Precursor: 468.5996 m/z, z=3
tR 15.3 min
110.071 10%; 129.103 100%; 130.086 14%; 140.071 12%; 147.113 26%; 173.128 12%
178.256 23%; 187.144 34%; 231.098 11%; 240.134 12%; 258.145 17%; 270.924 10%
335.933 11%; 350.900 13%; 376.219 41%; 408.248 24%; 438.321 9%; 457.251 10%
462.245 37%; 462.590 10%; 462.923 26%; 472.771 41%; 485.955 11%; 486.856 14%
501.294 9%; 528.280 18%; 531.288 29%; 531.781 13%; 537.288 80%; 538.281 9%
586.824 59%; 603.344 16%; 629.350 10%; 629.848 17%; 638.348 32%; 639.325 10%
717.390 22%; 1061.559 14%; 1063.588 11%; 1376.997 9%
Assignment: KTLSEKNNITQK, probability 99%
Mods: none
Calculated monoisotopic mass: 1402.7780 Da
Share of listed intensity explained: 39%
Cleavages seen: 6 of 11
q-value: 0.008
From protein: DNA-dependent protein kinase catalytic subunit (PRKDC, P78527)
Location: 2824-2835
Order not fixed by the main ion series: T2-L3, S4-K6, N8-I9, T10-Q11
What each peak is:
129.103: y1-18
376.219: y3
638.348: y11^2
531.288: y9^2
462.923: prec-17^3
147.113: y1
717.390: y6
258.145: y2-17
603.344: y5
1061.559: y9
130.086: y1-17
629.350: b11^2

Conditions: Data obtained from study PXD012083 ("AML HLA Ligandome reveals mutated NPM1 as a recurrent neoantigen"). Taxon: Homo sapiens. Recorded for this sample: clinical group: acute myeloid leukemia; extract: HLA-bound peptides (immunoprecipitation). The spectra come from peptides that were not subjected to protease digestion. Precursor fragmentation: HCD.